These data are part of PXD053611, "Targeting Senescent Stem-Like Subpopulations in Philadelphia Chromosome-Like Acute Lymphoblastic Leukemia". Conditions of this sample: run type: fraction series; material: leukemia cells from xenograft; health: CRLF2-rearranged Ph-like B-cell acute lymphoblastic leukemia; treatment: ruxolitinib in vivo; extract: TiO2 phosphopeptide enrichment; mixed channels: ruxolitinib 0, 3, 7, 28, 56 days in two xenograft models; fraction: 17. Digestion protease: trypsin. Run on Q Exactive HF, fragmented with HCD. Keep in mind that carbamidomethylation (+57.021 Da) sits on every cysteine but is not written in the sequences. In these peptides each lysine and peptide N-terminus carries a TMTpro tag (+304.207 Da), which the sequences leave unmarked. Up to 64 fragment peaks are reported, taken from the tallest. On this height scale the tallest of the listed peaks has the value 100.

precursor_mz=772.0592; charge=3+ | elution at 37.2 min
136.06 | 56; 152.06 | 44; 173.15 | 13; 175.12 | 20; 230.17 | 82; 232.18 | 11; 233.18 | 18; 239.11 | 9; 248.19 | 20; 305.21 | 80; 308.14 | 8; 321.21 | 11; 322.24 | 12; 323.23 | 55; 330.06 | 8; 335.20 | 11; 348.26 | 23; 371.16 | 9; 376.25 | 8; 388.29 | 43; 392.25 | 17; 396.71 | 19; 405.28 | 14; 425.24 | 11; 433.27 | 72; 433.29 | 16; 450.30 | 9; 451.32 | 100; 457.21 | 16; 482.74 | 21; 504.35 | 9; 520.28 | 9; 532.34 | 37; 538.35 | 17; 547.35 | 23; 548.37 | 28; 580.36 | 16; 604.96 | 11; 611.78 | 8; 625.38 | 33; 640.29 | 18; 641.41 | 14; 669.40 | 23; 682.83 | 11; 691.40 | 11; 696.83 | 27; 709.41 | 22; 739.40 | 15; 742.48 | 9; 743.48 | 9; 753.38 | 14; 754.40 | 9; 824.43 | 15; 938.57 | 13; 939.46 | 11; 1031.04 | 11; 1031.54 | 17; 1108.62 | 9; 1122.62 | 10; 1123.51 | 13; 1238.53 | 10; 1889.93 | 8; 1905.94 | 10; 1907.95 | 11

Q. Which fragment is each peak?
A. {"y1": 451.32, "y2": 580.36, "y3": 709.41, "y4": 824.43, "y5": 939.46, "b1": 433.27, "b2^2": 433.29, "b4^2": 547.35, "y3-18": 691.40, "y7-98": 1123.51, "y8-98": 1238.53, "b8-98^2": 754.40, "a1": 405.28, "parent-98^3": 739.40, "tag ion": 305.21}

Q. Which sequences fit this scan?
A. QKIDS[Phospho]DDDEEK - 99%